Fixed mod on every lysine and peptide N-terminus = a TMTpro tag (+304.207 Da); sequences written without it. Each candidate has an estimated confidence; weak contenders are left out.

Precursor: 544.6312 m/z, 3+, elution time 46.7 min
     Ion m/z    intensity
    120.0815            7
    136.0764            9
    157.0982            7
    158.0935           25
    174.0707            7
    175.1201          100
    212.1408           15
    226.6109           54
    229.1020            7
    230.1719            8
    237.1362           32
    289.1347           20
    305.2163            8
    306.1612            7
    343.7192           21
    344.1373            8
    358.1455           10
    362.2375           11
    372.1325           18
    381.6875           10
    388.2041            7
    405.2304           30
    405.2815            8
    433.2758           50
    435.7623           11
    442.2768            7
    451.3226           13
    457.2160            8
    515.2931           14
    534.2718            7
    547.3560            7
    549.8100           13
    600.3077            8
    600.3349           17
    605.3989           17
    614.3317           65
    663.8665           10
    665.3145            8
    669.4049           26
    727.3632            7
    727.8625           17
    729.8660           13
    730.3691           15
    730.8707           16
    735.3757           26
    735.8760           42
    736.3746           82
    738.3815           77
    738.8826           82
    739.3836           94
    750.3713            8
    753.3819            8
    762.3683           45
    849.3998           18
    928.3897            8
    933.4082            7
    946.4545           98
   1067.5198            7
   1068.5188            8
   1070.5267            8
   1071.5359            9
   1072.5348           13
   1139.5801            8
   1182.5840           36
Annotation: y1 +R at 175.12, y2 +M at 306.16, y3 +V at 405.23, y4 +E at 534.27, y5 +M at 665.31, y6 +P at 762.37, y6^2+ at 381.69, y7 +S at 849.40, y8 +P at 946.45, y10^2+ +PR at 600.31, b1 +G at 362.24, b2 +A at 433.28, b4^2+ +PR at 343.72, b6^2+ +PS at 435.76, b8^2+ +PM at 549.81, b9^2+ +E at 614.33, b10^2+ +V at 663.87, y1-NH3 at 158.09, y2-NH3 at 289.13, y3-NH3 at 388.20, y10-NH3 at 1182.58, b4-NH3 at 669.40, a2 at 405.28, int. PM at 229.10, int. PME at 358.15, int. PMEV at 457.22, cleaved tag at 305.22
Sequence: GAPRPSPMEVMR
ID confidence: very high, 99%
Calculated monoisotopic mass: 1630.8608 Da | Mass error: +6.7 ppm | Share of listed intensity explained: 46% | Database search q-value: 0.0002 | Stretches of unproven order: P3-R4

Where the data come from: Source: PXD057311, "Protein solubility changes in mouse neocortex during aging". Organism of origin: Mus musculus. Neocortex tissue fractions run on short gels, in-gel trypsin digestion, TMT 18-plex labelling, pooling, basic pH reverse phase fractionation, nano C18 LC-MS/MS (90 min gradient) in data-dependent HCD mode on an Orbitrap. Proteolytic enzyme: trypsin. The mass spectrometer used was Orbitrap Exploris 480, with HCD as the fragmentation method.